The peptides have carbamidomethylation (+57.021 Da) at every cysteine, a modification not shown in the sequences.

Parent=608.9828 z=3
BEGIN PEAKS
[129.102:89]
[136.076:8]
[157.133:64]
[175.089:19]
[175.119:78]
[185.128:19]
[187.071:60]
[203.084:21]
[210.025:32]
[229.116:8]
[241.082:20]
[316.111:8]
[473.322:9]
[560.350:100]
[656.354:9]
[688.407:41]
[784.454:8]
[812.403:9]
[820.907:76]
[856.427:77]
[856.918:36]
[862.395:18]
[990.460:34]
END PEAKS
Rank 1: LANDRYEQFQSGIKR
Confidence in the match: secure
Elemental formula: C79H125N25O25
Precursor mass error: -0.7 ppm
Explained intensity: 63%
Cleavages seen: 8 of 14
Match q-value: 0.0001
Protein match: Aldehyde oxidase and xanthine dehydrogenase (PP_4234, A0A140FWL5)
Species: Pseudomonas putida
Neutral mass: 1823.927 Da
Residues whose order the peaks leave open: N3-E7, G12-K14
Fragment assignments:
560.350,y5
175.119,y1
856.427,y14++
820.907,y13++
157.133,a2
688.407,y6
990.460,b8
185.128,b2
862.395,b7
473.322,y4
812.403,y13-NH3++
136.076,Y immonium

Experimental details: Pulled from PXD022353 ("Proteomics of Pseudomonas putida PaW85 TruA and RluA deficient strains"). Species of origin: Pseudomonas putida KT2440. The enzyme used for digestion was trypsin. Tandem mass spectra were obtained on LTQ Orbitrap XL.